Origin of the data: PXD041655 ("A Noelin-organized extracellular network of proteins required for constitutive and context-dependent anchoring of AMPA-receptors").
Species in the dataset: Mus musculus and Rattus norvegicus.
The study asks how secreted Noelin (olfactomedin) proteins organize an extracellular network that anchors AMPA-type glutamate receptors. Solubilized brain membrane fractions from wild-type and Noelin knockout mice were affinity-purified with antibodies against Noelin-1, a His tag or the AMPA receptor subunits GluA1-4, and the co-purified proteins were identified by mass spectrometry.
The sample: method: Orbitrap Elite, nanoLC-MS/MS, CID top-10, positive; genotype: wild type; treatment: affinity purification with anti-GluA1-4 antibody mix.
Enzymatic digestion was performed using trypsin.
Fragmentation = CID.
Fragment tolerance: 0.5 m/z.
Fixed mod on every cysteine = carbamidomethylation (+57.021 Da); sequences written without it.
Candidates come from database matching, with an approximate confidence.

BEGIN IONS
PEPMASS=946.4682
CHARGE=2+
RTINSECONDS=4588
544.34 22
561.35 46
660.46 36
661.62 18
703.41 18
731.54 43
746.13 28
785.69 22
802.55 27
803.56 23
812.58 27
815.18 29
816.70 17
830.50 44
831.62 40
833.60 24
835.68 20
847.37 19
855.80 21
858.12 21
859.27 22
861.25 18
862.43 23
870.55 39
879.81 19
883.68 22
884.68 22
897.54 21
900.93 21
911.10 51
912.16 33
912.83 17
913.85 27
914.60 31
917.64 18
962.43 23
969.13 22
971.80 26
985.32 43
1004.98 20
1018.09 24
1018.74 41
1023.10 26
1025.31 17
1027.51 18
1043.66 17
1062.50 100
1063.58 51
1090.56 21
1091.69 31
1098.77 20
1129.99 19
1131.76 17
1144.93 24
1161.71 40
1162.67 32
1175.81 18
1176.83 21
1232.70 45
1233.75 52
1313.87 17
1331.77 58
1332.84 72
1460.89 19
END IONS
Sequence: GFSILQAIMEAAVQNNW (fair)
Precursor neutral mass: 1890.922 Da
Fragment ions:
y4 561.35
y5 660.46
y6 731.54
y7 802.55
y9 1062.50
y10 1175.81
b8 830.50
b10 1090.56
b11 1161.71
b12 1232.70
b13 1331.77
y4-NH3 544.34
b8-H2O 812.58
b13-H2O 1313.87
y5 isotope 661.62
y9 isotope 1063.58
b11 isotope 1162.67